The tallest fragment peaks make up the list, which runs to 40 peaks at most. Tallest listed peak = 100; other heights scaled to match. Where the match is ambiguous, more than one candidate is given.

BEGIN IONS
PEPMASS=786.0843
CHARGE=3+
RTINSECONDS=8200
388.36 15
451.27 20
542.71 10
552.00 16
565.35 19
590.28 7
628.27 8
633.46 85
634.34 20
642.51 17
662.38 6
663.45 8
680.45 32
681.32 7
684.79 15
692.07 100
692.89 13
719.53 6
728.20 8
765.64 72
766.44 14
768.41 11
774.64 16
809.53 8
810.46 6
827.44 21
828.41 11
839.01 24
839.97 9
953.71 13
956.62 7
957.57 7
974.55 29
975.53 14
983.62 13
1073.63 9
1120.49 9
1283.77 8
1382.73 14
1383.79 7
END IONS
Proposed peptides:
  [+304.2071]-IQDEQTTYVFFDNK[+304.2071] | very strong, 99%
Modified residues: a TMTpro tag on the N-terminus and a TMTpro tag on K14; Elemental formula: C95[13C]14H164N20[15N]4O33; Theoretical neutral mass: 2355.2244 Da; Error: +2.8 ppm; Explained intensity: 77%; Cleavages seen: 7 of 13; Protein's organism: Homo sapiens; Stretches of unproven order: I1-T7
Identified fragments: 451.27 y1; 552.00 b7-H2O++; 565.35 y2; 633.46 a3 or b8-H2O++; 642.51 b8++; 662.38 y3-H2O; 663.45 y3-NH3; 680.45 y3; 681.32 y3 M+1; 692.07 b9++; 765.64 b10++; 809.53 y4-H2O; 827.44 y4; 828.41 y4 M+1; 839.01 b11++; 953.71 b13++; 956.62 y5-H2O; 957.57 y5-NH3; 974.55 y5; 975.53 y5 M+1; 1073.63 y6; 1120.49 b7; 1283.77 b8; 1382.73 b9; 1383.79 b9 M+1

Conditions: The sample was sourced from Homo sapiens. Digestion protease: trypsin. MS/MS on Orbitrap Fusion, fragmentation by CID. Fragments were measured at unit resolution, so match them within 0.5 m/z.